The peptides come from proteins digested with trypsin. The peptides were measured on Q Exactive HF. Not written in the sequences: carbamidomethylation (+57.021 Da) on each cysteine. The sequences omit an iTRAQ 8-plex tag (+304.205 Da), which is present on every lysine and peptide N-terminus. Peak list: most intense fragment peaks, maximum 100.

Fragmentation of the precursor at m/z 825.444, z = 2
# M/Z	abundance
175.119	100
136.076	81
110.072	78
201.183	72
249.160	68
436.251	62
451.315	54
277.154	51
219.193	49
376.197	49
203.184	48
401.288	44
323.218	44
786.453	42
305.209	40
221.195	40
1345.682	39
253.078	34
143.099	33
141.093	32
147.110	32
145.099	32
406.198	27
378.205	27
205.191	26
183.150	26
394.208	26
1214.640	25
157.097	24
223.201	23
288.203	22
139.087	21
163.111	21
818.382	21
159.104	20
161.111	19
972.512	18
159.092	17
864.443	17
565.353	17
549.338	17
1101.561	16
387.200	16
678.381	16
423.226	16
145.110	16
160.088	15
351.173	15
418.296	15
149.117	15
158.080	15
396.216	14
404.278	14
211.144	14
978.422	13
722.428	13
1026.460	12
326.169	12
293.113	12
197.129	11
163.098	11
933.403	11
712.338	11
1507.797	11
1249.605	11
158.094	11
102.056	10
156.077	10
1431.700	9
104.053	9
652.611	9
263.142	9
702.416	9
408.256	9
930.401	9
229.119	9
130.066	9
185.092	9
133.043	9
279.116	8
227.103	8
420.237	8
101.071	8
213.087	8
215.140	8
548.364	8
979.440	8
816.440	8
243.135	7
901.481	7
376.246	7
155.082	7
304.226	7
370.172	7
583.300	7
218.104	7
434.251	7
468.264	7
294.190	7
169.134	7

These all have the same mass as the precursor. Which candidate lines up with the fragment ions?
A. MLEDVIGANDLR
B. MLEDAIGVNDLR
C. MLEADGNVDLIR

C; MLEADGNVDLIR.

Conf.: high, 99%
Assigned peaks:
- 175.119: y1
- 288.203: y2
- 401.288: y3
- 786.453: y7
- 901.481: y8
- 972.512: y9
- 1101.561: y10
- 1214.640: y11
- 436.251: b1
- 549.338: b2
- 678.381: b3
- 864.443: b5
- 1249.605: b9
- 158.094: y1-NH3
- 408.256: a1
- 816.440: precursor-H2O++
- 102.056: immonium E
- 104.053: immonium M